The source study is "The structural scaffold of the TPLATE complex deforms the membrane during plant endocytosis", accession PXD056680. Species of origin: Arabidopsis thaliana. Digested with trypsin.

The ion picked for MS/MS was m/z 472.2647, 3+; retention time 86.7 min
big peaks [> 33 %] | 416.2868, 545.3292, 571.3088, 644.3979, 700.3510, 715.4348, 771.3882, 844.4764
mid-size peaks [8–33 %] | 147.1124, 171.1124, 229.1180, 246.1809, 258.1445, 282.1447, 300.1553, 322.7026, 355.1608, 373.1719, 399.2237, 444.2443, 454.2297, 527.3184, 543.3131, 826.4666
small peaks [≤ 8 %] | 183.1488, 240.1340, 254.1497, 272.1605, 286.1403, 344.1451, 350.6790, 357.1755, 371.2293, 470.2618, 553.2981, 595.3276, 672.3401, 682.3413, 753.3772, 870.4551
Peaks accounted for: 147.1124 is y1 +K, 246.1809 is y2 +V, 416.2868 is y4 +GI, 545.3292 is y5 +E, 644.3979 is y6 +V, 322.7026 is y6 2+, 715.4348 is y7 +A, 844.4764 is y8 +E, 258.1445 is b2 +KE, 373.1719 is b3 +D, 571.3088 is b5 +VV, 700.3510 is b6 +E, 350.6790 is b6 2+, 771.3882 is b7 +A, 870.4551 is b8 +V, 527.3184 is y5-H2O, 826.4666 is y8-H2O, 240.1340 is b2-H2O, 355.1608 is b3-H2O, 454.2297 is b4-H2O, 553.2981 is b5-H2O, 682.3413 is b6-H2O, 753.3772 is b7-H2O, 543.3131 is a5, 171.1124 is int. AV, 229.1180 is int. VE, 282.1447 is int. VEA-H2O, 286.1403 is int. VEG, 300.1553 is int. VEA, 344.1451 is int. EDV, 357.1755 is int. AVEG, 399.2237 is int. VVEA
Proposed peptide: KEDVVEAVEGIVK, probability 0.98
Modifications: none
Error: +0.5 ppm
Intensity explained: 93%
Bonds covered: 9 of 12
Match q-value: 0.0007
Order not fixed by the main ion series: K1-E2, G10-I11